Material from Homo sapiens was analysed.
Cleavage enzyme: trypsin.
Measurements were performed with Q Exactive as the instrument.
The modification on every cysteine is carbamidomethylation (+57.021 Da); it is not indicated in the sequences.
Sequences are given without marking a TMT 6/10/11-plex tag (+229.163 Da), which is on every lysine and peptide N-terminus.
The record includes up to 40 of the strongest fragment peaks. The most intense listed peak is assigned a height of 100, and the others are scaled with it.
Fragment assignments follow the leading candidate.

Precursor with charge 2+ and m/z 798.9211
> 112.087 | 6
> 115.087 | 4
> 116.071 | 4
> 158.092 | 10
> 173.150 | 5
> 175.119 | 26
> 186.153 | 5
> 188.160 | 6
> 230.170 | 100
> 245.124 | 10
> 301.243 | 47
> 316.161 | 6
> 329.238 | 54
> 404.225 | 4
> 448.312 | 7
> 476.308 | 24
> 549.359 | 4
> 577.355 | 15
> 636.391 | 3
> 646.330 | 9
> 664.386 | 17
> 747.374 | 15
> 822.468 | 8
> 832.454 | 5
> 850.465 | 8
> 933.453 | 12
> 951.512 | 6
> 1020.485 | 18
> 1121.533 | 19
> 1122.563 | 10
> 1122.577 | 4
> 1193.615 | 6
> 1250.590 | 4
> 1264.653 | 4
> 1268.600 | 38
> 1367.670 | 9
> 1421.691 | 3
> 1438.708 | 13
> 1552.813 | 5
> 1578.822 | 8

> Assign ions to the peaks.
230.170 intact tag; 329.238 b1; 301.243 a1; 1268.600 y13; 175.119 y1; 476.308 b2; 1121.533 y12; 1020.485 y11; 664.386 b4; 577.355 b3; 747.374 y9; 933.453 y10; 158.092 y1-NH3; 245.124 y2-NH3; 646.330 y8; 850.465 b5; 822.468 a5; 448.312 a2; 112.087 imm R-NH3; 1193.615 b10; 316.161 y3-NH3; 951.512 b6; 832.454 b5-H2O; 549.359 a3; 1264.653 b11; 1122.577 b9; 1250.590 y13-H2O; 404.225 y4; 636.391 a4

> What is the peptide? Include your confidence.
{"VFTSWTGGGAAASR": "99%"}